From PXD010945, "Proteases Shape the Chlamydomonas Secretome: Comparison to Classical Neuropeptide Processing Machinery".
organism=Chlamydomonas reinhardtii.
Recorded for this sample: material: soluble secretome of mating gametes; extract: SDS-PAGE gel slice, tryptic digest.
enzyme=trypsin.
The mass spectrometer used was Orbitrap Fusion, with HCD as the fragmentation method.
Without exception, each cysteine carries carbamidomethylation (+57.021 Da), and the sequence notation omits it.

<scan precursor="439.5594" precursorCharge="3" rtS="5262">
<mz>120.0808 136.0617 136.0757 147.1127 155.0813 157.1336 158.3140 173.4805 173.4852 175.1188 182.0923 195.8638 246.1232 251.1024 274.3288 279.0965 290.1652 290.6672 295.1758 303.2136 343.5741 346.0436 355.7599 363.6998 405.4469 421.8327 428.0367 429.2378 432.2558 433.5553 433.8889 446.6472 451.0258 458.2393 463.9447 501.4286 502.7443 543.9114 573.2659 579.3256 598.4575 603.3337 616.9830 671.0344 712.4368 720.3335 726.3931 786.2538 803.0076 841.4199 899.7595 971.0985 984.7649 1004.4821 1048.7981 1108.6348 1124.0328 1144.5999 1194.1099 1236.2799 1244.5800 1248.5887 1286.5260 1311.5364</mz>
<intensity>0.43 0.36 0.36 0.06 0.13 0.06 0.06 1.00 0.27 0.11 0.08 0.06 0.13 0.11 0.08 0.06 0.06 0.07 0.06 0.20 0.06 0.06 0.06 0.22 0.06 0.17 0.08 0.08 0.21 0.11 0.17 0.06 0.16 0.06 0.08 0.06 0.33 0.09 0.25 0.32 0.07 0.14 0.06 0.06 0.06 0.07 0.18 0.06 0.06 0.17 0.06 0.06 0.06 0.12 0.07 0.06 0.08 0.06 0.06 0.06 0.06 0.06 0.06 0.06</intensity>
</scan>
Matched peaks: 120.0808 (imm. F) | 136.0757 (imm. Y) | 502.7443 (y7^2) | 579.3256 (y4) | 573.2659 (b5-H2O) | 363.6998 (y5^2) | 432.2558 (y3) | 303.2136 (y2) | 726.3931 (y5) | 433.8889 (precursor-H2O^3 M+1) | 841.4199 (y6) | 1004.4821 (y7) | 251.1024 (int. YD-CO) | 433.5553 (precursor-H2O^3) | 175.1188 (y1) | 182.0923 (b2-H2O) | 720.3335 (b6-H2O) | 295.1758 (b3-H2O) | 290.1652 (y4^2) | 279.0965 (int. YD) | 458.2393 (b4-H2O)
Hits: {"QAIYDFFEKR": "almost certain, 99%"}
Chemical formula: C62H89N15O17; Monoisotopic mass: 1315.6561 Da; Share of listed intensity explained: 45%; Backbone bonds with an ion: 7 of 9; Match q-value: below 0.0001; Observed mass: 1315.656 Da